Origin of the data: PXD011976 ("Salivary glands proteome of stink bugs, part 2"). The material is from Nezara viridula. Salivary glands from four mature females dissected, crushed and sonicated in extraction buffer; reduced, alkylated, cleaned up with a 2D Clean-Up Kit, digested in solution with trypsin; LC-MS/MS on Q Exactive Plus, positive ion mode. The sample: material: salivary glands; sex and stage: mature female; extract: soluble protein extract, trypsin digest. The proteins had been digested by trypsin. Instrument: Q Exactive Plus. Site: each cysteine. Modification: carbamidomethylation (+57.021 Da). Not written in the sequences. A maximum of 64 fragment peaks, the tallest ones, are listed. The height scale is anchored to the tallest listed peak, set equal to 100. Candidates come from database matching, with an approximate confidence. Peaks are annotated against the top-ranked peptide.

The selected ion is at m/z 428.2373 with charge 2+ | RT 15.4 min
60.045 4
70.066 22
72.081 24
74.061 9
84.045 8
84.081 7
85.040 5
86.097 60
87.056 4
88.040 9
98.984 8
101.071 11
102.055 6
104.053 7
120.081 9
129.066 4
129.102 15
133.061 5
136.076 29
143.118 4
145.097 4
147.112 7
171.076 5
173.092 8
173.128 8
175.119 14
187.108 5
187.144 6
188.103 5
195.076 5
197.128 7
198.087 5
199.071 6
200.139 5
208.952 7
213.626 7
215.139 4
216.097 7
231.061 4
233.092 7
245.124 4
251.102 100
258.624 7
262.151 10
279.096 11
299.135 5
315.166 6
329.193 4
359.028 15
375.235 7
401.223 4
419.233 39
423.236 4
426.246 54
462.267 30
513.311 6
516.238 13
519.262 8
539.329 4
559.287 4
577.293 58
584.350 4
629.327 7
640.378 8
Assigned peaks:
mz,ion
175.119,y1
329.193,y3
426.246,y4
213.626,y4(2+)
539.329,y5
640.378,y6
216.097,b2
198.087,b2-H2O
199.071,b2-NH3
299.135,b3-H2O
101.071,a1
188.103,a2
419.233,precursor-H2O(2+)
60.045,immonium S
70.066,immonium P
74.061,immonium T
84.045,immonium Q-NH3
86.097,immonium L/I
Call: QSTLPGPR
Est. probability: 99%
Alternative assignments: none in contention
PTMs: none | Elemental formula: C36H62N12O12 | Calculated mass: 854.4610 Da | Error: -1.1 ppm | Intensity explained: 34% | Bonds covered: 5 of 7 | Protein: Cytochrome P450 (NEZAVI_LOCUS9509, A0A9P0HDY3) | Position in protein: 27-34 | Order not shown by the fragments: Q1-S2, G6-P7